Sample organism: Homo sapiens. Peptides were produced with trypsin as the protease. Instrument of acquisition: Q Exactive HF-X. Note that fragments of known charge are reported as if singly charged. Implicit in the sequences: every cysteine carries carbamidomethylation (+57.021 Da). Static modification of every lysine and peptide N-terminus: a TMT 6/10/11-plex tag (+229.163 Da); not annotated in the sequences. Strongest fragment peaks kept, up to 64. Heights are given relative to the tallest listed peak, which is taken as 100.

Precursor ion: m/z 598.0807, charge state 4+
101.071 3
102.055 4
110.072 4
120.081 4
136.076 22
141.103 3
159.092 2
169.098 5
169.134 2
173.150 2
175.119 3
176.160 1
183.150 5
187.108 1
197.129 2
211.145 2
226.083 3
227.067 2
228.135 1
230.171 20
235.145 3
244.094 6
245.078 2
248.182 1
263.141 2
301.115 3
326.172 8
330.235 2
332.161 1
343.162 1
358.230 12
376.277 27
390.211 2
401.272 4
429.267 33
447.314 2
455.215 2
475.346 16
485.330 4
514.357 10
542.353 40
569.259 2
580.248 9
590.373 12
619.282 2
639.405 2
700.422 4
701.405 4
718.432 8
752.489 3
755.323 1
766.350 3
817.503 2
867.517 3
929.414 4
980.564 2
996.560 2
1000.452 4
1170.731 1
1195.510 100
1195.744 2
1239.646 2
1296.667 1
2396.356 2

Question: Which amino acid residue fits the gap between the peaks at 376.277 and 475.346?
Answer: The spacing comes out at 99.069. That corresponds to valine (V), residue mass 99.068.

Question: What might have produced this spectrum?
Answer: QAIPLDENEGIYVQDVK
Estimated probability: 99%
Other possibilities: nothing close

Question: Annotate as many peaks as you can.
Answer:
  101.071 immonium Q
  102.055 immonium E
  136.076 immonium Y
  183.150 int. IP-CO
  211.145 int. IP
  226.083 int. EN-H2O
  227.067 int. DE-H2O
  228.135 int. VQ
  230.171 cleaved tag
  235.145 int. YV-CO
  244.094 int. EN
  245.078 int. DE
  263.141 int. YV
  301.115 int. NEG
  326.172 int. PLD
  330.235 a1
  343.162 int. VQD
  358.230 b1
  376.277 y1
  401.272 a2
  429.267 b2
  455.215 int. PLDE
  475.346 y2
  514.357 a3
  542.353 b3
  569.259 int. PLDEN
  590.373 y3
  639.405 b4
  700.422 y4-H2O
  701.405 y4-NH3
  718.432 y4
  752.489 b5
  817.503 y5
  867.517 b6
  980.564 y6
  996.560 b7
  1239.646 b9
  1296.667 b10

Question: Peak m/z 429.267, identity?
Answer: The ion observed at m/z 429.267 is b2. It represents the first 2 residues (QA), charge 1+.